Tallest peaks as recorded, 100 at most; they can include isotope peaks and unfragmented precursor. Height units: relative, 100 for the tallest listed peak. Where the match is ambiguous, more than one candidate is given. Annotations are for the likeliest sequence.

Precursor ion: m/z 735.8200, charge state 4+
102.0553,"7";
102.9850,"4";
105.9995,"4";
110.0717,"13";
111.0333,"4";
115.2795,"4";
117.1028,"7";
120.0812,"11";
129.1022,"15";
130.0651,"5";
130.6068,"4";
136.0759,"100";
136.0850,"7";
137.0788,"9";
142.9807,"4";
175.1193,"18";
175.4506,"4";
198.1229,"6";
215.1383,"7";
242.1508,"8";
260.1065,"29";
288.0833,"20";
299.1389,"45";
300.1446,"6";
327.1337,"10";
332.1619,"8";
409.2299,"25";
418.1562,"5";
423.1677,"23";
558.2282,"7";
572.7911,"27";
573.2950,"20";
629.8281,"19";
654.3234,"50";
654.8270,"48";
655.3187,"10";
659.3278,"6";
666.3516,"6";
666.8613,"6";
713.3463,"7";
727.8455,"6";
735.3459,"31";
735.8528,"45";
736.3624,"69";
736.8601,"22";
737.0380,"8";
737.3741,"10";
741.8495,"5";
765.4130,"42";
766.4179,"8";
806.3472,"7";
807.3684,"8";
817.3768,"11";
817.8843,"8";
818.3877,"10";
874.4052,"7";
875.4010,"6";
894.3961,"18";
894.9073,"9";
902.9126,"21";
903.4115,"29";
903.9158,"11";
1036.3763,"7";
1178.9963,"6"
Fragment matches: 110.0717 [imm(H)], 136.0759 [imm(Y)], 137.0788 [imm(Y) iso1], 175.1193 [y1], 260.1065 [b2], 288.0833 [internal DGD], 299.1389 [internal YY-CO], 300.1446 [internal YY-CO iso1], 327.1337 [internal YY], 409.2299 [y3], 423.1677 [b3], 572.7911 [y10²⁺], 573.2950 [y10²⁺ iso1], 654.3234 [y11²⁺], 654.8270 [y11²⁺ iso1], 765.4130 [y6], 766.4179 [y6 iso1], 817.3768 [y13²⁺], 817.8843 [y13²⁺ iso1], 818.3877 [y13²⁺ iso2], 894.3961 [y22³⁺], 903.4115 [y15²⁺], 903.9158 [y15²⁺ iso1], 1036.3763 [b8]
Candidate sequences:
1. VC(cam)YYYDGDVGN(deam)YYYGQGHPMKPHR: 75%
2. VC(cam)YYYDGDVGNYYYGQGHPMKPHR with an M+1 precursor: 15%
The extra dalton could be deamidation or an isotope peak.
Protein's organism: Homo sapiens; Measured neutral mass: 2939.251 Da

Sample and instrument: The material is from Homo sapiens. Experimental condition: material: formalin-fixed paraffin-embedded tumor tissue; clinical group: diffuse large B-cell lymphoma; mixed: patient tumor and super-SILAC cell line standard; extract: tryptic peptides, strong anion exchange fractionation. Proteins were digested with trypsin. Fragmentation technique: HCD.